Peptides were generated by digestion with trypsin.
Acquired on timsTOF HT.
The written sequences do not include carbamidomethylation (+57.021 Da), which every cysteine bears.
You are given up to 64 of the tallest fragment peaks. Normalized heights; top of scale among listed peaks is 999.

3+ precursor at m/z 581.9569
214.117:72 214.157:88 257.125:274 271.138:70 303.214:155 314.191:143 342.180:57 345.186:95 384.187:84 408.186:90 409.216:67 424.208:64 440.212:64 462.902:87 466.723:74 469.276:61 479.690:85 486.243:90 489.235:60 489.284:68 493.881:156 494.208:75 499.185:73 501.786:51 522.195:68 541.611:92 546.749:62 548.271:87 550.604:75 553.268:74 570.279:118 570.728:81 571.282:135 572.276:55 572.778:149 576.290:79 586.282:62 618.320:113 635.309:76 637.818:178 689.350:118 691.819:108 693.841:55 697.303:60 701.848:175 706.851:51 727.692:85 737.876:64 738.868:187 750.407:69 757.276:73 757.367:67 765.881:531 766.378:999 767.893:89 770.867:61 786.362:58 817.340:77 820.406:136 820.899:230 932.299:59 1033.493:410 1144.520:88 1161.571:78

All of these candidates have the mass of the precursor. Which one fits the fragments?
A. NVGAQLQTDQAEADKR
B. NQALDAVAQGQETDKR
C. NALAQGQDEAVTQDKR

Answer: A (NVGAQLQTDQAEADKR).

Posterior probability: 99%
Identified fragments:
- b2, 214.117
- internal-GAQ, 257.125
- b3, 271.138
- y2, 303.214
- b4, 342.180
- y6++, 345.186
- y7++, 409.216
- y8++, 466.723
- y4, 489.284
- y10-H2O++, 572.276
- p-NH3+++, 576.290
- y5, 618.320
- y11++, 637.818
- y6, 689.350
- y12++, 701.848
- y14-NH3++, 757.367
- y14++, 765.881
- y9, 1033.493
- y10-NH3, 1144.520
- y10, 1161.571